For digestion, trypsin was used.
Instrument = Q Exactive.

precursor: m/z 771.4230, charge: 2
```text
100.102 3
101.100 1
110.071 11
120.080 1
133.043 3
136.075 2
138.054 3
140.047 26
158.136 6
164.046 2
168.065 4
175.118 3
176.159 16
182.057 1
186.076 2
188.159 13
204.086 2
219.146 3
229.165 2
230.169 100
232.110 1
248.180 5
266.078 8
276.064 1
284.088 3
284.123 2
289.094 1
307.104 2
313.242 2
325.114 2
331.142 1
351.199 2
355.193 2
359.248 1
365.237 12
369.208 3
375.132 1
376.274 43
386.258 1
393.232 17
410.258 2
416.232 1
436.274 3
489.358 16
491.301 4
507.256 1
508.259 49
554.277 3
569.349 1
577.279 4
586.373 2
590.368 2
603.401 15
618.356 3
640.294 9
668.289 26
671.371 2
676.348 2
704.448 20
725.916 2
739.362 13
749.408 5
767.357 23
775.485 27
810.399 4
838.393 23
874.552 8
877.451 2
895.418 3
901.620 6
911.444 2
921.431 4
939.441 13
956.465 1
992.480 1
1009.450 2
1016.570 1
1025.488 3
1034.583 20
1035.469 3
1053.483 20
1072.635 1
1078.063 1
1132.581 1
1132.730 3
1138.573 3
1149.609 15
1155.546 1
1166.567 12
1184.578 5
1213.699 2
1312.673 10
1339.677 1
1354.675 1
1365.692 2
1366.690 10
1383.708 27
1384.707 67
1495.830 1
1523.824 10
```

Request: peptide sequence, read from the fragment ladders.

Neutral precursor mass: 1540.831 Da, from m/z 771.4230 at charge 2+.

Series: y; read from: C-terminus; start: water plus a proton (19.018):
y1 376.274: +357.256 = K(+229.16)
y2 489.358: +113.084 = L/I
y3 603.401: +114.043 = N
y4 704.448: +101.047 = T
y5 775.485: +71.037 = A
y6 874.552: +99.067 = V
y7 1034.583: +160.031 = C(+57.02)
y8 1149.609: +115.026 = D
Going from the last y ion to the whole peptide (MH+): 392.23 = Y with the terminal +229.16

Reading the b ions from the N-terminus, with a proton (1.007) as the start:
b1 393.232: +392.225 = Y with the terminal +229.16
b2 508.259: +115.027 = D
b3 668.289: +160.030 = C(+57.02)
b4 767.357: +99.068 = V
b5 838.393: +71.036 = A
b6 939.441: +101.048 = T
b7 1053.483: +114.042 = N
b8 1166.567: +113.084 = L/I
From the last b ion to the whole peptide (MH+ - H2O): 357.26 = K(+229.16)

The matched sequence, (tmt)-YDC(cam)VATNLK(tmt), has a theoretical mass of 1540.833 Da. Caveat: nothing in these steps tells L from I.

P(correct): 99%
What each peak is:
133.04,immonium C(cam)
136.08,immonium Y
230.17,intact tag
276.06,internal-DC(cam)
331.14,internal-C(cam)VA
359.25,y1-NH3
365.24,a1
375.13,internal-DC(cam)V
376.27,y1
393.23,b1
489.36,y2
508.26,b2
586.37,y3-NH3
603.40,y3
640.29,a3
668.29,b3
704.45,y4
739.36,a4
767.36,b4
775.49,y5
810.40,a5
838.39,b5
874.55,y6
911.44,a6
921.43,b6-H2O
939.44,b6
1016.57,y7-H2O
1025.49,a7
1034.58,y7
1035.47,b7-H2O
1053.48,b7
1132.58,y8-NH3
1138.57,a8
1149.61,y8
1166.57,b8